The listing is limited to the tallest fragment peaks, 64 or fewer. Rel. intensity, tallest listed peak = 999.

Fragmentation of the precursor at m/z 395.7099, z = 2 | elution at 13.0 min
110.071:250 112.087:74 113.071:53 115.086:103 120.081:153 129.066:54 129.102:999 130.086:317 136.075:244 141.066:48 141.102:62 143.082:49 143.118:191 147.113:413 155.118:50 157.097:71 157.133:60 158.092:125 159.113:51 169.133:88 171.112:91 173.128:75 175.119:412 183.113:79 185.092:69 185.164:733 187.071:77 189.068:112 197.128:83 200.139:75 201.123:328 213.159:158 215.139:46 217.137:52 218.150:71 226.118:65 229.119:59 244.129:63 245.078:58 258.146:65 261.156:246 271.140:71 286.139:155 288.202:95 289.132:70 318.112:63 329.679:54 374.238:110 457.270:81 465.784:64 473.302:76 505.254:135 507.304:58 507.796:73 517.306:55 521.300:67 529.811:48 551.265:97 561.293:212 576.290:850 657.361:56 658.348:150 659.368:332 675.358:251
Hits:
1. MGEVLNK (almost certain)
Monoisotopic mass: 789.4055 Da; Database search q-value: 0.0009; Measured neutral mass: 789.405 Da
Fragment assignments: 129.10 is y1-H2O, 130.09 is y1-NH3, 147.11 is y1, 189.07 is b2, 244.13 is y2-NH3, 261.16 is y2, 318.11 is b3, 374.24 is y3, 473.30 is y4, 659.37 is y6

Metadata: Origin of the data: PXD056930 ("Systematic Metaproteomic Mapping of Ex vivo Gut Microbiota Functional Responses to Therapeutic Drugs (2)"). The sample: organism: human gut metagenome; material: feces (ex vivo cultured gut microbiota). Digestion protease: trypsin. Instrument: Orbitrap Exploris 480; fragmentation: HCD.